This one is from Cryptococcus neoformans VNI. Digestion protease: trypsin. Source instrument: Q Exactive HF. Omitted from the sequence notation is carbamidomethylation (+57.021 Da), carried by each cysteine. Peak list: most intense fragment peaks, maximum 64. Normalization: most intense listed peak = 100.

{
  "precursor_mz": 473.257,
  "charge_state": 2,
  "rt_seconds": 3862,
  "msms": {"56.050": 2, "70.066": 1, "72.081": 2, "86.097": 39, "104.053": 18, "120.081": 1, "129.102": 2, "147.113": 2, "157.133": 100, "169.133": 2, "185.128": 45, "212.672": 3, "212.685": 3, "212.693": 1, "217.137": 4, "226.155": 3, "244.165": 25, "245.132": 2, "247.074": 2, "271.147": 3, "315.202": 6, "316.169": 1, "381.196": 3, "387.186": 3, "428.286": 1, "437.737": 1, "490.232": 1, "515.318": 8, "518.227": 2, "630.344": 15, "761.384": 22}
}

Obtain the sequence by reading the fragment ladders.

Since the precursor at m/z 473.257 has charge 2+, its neutral mass is 944.499 Da.

Starting from water plus a proton (19.018), the y series reads from the C-terminus:
y1 147.113: +128.095 = K
y2 244.165: +97.052 = P
y3 315.202: +71.037 = A
y4 428.286: +113.084 = L/I
y5 515.318: +87.032 = S
y6 630.344: +115.026 = D
y7 761.384: +131.040 = M
MH+ exceeds the last y ion by 184.12, corresponding to maybe A + L/I; order not shown

b ions in order from the N-terminus, measured from a proton (1.007):
b2 185.128: +184.121 = maybe A + L/I; order not shown
b3 316.169: +131.041 = M
b5 518.227: +202.058 = maybe A + M, or D + S; order not shown

Result: {184.121}MDSLAPK, incomplete where a mass is shown. Read L as L or I.

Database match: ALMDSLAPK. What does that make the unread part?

AL weighs 184.121, for the gap of 184.121.
The peptide's calculated mass is 944.500 Da.

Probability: 99%
Annotation: imm. P at 70.066 | imm. L/I at 86.097 | imm. M at 104.053 | y1-18 at 129.102 | y1 at 147.113 | a2 at 157.133 | b2 at 185.128 | internal LM-28 at 217.137 | y2-18 at 226.155 | y2 at 244.165 | internal LM at 245.132 | internal MD at 247.074 | y3 at 315.202 | b3 at 316.169 | y7^2+ at 381.196 | internal DSLA at 387.186 | y4 at 428.286 | y8^2+ at 437.737 | a5 at 490.232 | y5 at 515.318 | b5 at 518.227 | y6 at 630.344 | y7 at 761.384